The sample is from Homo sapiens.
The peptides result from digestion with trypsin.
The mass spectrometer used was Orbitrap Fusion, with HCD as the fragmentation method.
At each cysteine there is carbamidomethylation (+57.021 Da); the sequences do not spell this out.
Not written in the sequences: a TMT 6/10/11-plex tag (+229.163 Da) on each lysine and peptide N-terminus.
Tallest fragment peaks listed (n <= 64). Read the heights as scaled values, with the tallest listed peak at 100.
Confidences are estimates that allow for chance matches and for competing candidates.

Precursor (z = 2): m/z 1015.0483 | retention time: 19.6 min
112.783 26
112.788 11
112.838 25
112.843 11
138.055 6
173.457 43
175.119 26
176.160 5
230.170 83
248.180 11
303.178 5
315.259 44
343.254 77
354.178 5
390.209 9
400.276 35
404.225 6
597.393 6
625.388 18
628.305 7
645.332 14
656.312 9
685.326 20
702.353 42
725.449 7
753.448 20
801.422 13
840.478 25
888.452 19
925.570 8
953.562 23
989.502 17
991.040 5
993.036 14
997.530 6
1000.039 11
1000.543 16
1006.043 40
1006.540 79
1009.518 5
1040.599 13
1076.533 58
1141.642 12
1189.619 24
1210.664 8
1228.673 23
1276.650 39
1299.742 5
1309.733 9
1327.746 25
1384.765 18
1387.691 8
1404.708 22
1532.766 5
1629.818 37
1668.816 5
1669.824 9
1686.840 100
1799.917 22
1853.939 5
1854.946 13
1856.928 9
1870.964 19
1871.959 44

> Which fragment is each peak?
175.12 y1 +R; 303.18 y2 +Q; 390.21 y3 +S; 645.33 y6 +PSA; 702.35 y7 +G; 801.42 y8 +V; 888.45 y9 +S; 989.50 y10 +T; 1076.53 y11 +S; 1189.62 y12 +I; 1276.65 y13 +S; 1404.71 y14 +Q; 1532.77 y15 +Q; 1629.82 y16 +P; 1686.84 y17 +G; 343.25 b1 +I; 400.28 b2 +G; 625.39 b4 +PQ; 753.45 b5 +Q; 840.48 b6 +S; 953.56 b7 +I; 1040.60 b8 +S; 1141.64 b9 +T; 1228.67 b10 +S; 1327.75 b11 +V; 1384.77 b12 +G; 628.31 y6-NH3; 685.33 y7-NH3; 1387.69 y14-NH3; 1668.82 y17-H2O; 1669.82 y17-NH3; 1210.66 b10-H2O; 1309.73 b11-H2O; 315.26 a1; 597.39 a4; 725.45 a5; 925.57 a7; 1299.74 a11; 1006.04 precursor-H2O 2+; 1006.54 precursor-NH3 2+; 354.18 internal PQQ; 230.17 tag ion

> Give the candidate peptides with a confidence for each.
IGPQQSISTSVGPSASQR 0.99

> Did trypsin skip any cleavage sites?
No missed sites.